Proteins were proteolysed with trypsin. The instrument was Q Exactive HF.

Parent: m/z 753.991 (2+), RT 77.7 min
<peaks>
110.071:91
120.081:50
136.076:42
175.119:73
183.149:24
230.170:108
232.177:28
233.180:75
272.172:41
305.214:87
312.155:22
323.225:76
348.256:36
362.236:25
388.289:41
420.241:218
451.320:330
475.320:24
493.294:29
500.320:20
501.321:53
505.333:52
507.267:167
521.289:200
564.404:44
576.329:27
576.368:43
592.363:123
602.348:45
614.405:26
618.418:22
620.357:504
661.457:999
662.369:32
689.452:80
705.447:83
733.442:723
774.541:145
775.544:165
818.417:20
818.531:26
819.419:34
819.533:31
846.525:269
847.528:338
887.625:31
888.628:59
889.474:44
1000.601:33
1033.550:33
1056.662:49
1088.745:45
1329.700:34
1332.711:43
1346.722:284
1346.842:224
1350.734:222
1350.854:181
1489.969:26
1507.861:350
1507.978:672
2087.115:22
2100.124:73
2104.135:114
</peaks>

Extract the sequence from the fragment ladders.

Given a precursor m/z of 753.991 and a charge of 2+, the neutral mass equals 1505.967 Da.

y ladder, starting at 19.018 for water plus a proton, read from the C-terminus:
y1 451.320: +432.302 = K(+304.21)
y2 564.404: +113.084 = L/I
y3 661.457: +97.053 = P
y4 774.541: +113.084 = L/I
y5 887.625: +113.084 = L/I
Interval from the last y ion to the full peptide (MH+): 619.35 = an unresolved gap

b series from the N-terminal end, starting value H+ (1.007):
b1 420.241: +419.234 = D with the terminal +304.21
b2 521.289: +101.048 = T
b3 620.357: +99.068 = V
b4 733.442: +113.085 = L/I
b5 846.525: +113.083 = L/I
b7 1056.662: +210.137 = maybe L/I + P; order not shown
From the end of the b ladder to the whole peptide (MH+, less water): 432.30 = K(+304.21)

The spectrum matches [TMTpro]-DTVILPIK[TMTpro], whose calculated mass is 1505.968 Da. Telling L from I takes more than these masses.

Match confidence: confident, 99%
Fragment annotation: 661.457 y3, 733.442 b4, 620.357 b3, 451.320 y1, 846.525 b5, 420.241 b1, 521.289 b2, 774.541 y4, 592.363 a3, 305.214 tag ion, 705.447 a4, 1056.662 b7, 602.348 b3-H2O, 564.404 y2, 887.625 y5, 493.294 a2, 818.531 a5